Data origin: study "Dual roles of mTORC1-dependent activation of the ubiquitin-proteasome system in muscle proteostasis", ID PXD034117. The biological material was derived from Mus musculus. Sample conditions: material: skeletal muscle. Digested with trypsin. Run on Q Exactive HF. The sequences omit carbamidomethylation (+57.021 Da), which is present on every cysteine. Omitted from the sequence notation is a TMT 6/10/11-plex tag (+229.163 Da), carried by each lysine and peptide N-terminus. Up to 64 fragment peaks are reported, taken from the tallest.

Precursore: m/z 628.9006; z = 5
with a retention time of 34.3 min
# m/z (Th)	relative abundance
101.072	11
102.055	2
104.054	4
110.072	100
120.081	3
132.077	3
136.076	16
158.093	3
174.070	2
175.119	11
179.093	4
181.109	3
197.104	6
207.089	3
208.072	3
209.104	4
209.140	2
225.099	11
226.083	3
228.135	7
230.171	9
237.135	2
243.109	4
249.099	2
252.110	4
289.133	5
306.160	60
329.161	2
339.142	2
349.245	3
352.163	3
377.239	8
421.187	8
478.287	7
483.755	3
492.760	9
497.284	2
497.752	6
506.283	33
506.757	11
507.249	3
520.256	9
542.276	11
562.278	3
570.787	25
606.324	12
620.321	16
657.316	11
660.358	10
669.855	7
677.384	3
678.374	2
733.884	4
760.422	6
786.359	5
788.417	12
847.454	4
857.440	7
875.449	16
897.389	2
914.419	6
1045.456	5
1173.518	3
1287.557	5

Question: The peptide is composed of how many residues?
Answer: 25 residues long.

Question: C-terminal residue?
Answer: Arginine, written R.

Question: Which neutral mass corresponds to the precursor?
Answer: By the relation M = (m/z − 1.00728) × 5, M is 3139.467 Da.

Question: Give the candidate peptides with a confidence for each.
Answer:
1. FEPGQSHAGVVQYSHNQMQEHVDMR - 99%

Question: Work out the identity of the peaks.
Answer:
101.072	imm Q
102.055	imm E
104.054	imm M
110.072	imm H
120.081	imm F
136.076	imm Y
158.093	y1-NH3
175.119	y1
181.109	int. HA-CO
197.104	int. SH-CO
207.089	int. SH-H2O
209.104	int. HA
209.140	int. HV-CO
225.099	int. SH
228.135	int. VQ
230.171	whole tag
237.135	int. HV
243.109	int. NQ
252.110	int. HN
289.133	y2-NH3
306.160	y2
329.161	y5 2+
339.142	int. SHN
349.245	a1
352.163	int. HVD
377.239	b1
421.187	y3
478.287	a2
497.752	b7-H2O 2+
506.283	b2
506.757	b7 2+
520.256	y4
542.276	b8 2+
562.278	b9-NH3 2+
570.787	b9 2+
620.321	b10 2+
657.316	y5
660.358	b4
669.855	b11 2+
733.884	b12 2+
760.422	a5
786.359	y6
788.417	b5
847.454	a6
857.440	b6-H2O
875.449	b6
897.389	y7-NH3
914.419	y7
1045.456	y8
1173.518	y9
1287.557	y10

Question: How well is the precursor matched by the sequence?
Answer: Calculation gives m/z 628.8984, hence an error of +3.5 ppm.

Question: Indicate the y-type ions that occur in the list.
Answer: y1, y2, y3, y4, y5, y6, y7, y8, y9 and y10.

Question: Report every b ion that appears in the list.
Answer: b1, b2, b4, b5, b6, b7, b8, b9, b10, b11 and b12.

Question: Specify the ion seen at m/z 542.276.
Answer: m/z 542.276, ion b8 2+, the first 8 residues (FEPGQSHA), charge 2+.